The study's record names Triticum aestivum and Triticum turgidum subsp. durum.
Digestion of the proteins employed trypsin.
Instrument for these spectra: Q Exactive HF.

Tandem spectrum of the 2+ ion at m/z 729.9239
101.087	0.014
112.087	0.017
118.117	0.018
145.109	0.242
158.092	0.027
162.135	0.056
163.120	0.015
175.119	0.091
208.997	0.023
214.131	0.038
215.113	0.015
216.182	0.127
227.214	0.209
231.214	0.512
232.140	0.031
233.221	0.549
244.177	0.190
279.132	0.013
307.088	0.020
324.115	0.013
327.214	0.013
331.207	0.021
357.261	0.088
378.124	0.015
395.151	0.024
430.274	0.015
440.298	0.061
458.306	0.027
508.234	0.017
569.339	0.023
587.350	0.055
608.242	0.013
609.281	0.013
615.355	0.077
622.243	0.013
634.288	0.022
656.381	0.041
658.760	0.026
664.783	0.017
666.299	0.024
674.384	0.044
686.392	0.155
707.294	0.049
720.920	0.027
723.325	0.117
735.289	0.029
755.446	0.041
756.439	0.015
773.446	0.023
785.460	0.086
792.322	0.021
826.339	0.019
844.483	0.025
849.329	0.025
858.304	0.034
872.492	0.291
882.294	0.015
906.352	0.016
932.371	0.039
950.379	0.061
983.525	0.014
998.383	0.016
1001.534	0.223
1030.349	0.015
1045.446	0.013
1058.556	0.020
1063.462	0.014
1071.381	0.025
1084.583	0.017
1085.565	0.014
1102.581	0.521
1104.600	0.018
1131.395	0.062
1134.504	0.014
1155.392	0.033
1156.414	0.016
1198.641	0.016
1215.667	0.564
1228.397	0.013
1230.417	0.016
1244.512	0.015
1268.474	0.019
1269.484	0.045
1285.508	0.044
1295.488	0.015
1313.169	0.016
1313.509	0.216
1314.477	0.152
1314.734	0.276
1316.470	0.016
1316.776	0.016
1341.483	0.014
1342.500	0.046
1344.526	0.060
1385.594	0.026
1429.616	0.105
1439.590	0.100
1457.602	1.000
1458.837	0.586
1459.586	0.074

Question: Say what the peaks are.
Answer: immonium R-NH3 at 112.087; cleaved tag at 145.109; y1-NH3+ at 158.092; y1+ at 175.119; y2-H2O+ at 214.131; y2-NH3+ at 215.113; a1+ at 216.182; y2+ at 232.140; b1+ at 244.177; y3+ at 331.207; b2+ at 357.261; y4+ at 430.274; b3-H2O+ at 440.298; b3+ at 458.306; b4-H2O+ at 569.339; b4+ at 587.350; y6+ at 615.355; b5+ at 674.384; y7+ at 686.392; prec-H2O++ at 720.920; b6-H2O+ at 755.446; b6+ at 773.446; y8+ at 785.460; b7+ at 844.483; y9+ at 872.492; y10-H2O+ at 983.525; y10+ at 1001.534; y11-H2O+ at 1084.583; y11-NH3+ at 1085.565; y11+ at 1102.581; y12-NH3+ at 1198.641; y12+ at 1215.667; prec+ at 1458.837

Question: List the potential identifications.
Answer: [+144.1021]-VITESVAGQVVGR
Certainty: 99%

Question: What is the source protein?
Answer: SMP domain-containing protein (CFC21_079484, A0A9R1I143, Triticum aestivum), residues 107 to 119 (not unique: other genes encoding it, 1).

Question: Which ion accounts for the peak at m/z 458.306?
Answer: The ion at m/z 458.306 is b3+, corresponding to the first 3 residues (VIT), charge 1+.

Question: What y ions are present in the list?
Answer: y1, y2, y3, y4, y6, y7, y8, y9, y10, y11 and y12.